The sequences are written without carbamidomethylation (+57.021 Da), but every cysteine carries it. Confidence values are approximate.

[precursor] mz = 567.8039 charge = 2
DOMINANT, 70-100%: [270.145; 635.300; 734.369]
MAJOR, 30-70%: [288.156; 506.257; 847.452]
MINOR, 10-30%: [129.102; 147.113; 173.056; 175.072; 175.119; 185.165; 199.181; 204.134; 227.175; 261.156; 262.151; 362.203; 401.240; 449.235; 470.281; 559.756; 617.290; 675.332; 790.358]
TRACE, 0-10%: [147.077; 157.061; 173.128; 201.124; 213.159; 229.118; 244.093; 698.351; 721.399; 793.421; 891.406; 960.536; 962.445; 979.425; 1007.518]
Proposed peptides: {"SSLLVEGSTGGK": "99%"}
Modifications: none
Formula: C47H83N13O19
Monoisotopic mass: 1133.5928 Da
Mass error: +0.4 ppm
Explained intensity: 81%
Bonds covered: 10 of 11
Source protein: RNA-binding protein 15 (RBM15, Q96T37)
Location: 814-825
Taxon: Homo sapiens
Measured neutral mass: 1133.593 Da
Order taken from the database: none
Identified fragments: y_1-H2O (129.102), a_2 (147.077), y_1 (147.113), b_2-H2O (157.061), internal SL-CO (173.128), b_2 (175.072), internal LV-CO (185.165), internal LL-CO (199.181), internal SL (201.124), y_2 (204.134), internal LV (213.159), internal LL (227.175), internal VE (229.118), y_3 (261.156), b_3-H2O (270.145), b_3 (288.156), y_4 (362.203), b_4 (401.240), y_5 (449.235), y_6 (506.257), y_7-H2O (617.290), y_7 (635.300), y_8 (734.369), y_9 (847.452), y_10 (960.536)

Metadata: The specimen is from Homo sapiens. Sample details: clinical group: histologically normal; time: adult; material: monocytes; extract: basic reversed-phase peptide fractionation; method: basic reversed-phase fractionation, LTQ Orbitrap Elite; fraction: 20. Precursor fragmentation: HCD.